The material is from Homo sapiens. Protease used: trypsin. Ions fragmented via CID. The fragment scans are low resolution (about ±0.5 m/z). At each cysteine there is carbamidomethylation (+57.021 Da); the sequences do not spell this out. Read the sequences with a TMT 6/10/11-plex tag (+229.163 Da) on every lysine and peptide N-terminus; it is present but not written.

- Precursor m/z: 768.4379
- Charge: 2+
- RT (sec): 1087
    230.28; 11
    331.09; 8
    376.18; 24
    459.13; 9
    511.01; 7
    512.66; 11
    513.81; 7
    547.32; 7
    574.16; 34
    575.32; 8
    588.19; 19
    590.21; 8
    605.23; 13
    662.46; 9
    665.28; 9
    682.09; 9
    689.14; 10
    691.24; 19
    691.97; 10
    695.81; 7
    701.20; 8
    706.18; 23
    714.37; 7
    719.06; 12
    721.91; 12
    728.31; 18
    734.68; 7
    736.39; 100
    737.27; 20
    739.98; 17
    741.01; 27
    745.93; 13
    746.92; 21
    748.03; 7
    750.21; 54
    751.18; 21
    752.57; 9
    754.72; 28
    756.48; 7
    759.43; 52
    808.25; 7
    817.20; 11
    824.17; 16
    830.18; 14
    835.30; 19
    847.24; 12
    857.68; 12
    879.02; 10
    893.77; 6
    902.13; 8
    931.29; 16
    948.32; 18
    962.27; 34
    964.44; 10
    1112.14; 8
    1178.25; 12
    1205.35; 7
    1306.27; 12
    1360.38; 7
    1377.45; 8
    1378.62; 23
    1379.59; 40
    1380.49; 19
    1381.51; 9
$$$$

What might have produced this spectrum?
{"TQELETTQK": "99%"}

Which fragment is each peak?
- 331.09: b1+
- 376.18: y1+
- 459.13: b2+
- 588.19: b3+
- 605.23: y3+
- 689.14: y4-NH3+
- 701.20: b4+
- 706.18: y4+
- 759.43: precursor-H2O++
- 817.20: y5-H2O+
- 830.18: b5+
- 835.30: y5+
- 931.29: b6+
- 948.32: y6+
- 1205.35: y8+

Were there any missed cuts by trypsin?
No site was missed.

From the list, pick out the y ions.
y1, y3, y4, y5, y6 and y8.

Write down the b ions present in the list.
b1, b2, b3, b4, b5 and b6.